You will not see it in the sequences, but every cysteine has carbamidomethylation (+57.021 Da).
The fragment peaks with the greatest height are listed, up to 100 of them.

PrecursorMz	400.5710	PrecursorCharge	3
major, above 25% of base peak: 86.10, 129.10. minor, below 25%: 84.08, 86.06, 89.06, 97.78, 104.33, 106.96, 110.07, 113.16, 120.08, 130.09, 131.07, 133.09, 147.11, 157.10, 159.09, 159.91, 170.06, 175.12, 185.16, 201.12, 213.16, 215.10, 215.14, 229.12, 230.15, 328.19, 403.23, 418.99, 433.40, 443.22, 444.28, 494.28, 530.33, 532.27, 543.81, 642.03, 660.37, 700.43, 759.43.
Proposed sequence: IVDLVKELDR 0.99
Molecular formula: C53H94N14O17
Calculated monoisotopic mass: 1198.6921 Da
Precursor mass error: -0.8 ppm
Intensity explained: 59%
From protein: Alpha-1-antitrypsin (SERPINA1, P01009)
Protein positions: 193-202
Species: Homo sapiens
Order not shown by the fragments: L8-D9
Ions assigned:
84.08,imm(K-NH3)
86.10,imm(L/I)
175.12,y1
185.16,a2
201.12,int. DL-CO
213.16,b2
215.10,int. VD
229.12,int. DL
328.19,b3
403.23,y3
494.28,y8++
532.27,y4
543.81,y9++
660.37,y5
759.43,y6

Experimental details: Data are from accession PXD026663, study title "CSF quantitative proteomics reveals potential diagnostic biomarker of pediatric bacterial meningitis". The sample is from Homo sapiens. Sample conditions: material: cerebrospinal fluid. Peptides were produced with trypsin as the protease. Note that the instrument was Q Exactive. Fragment m/z values are singly charged equivalents where a charge could be assigned, and as recorded otherwise.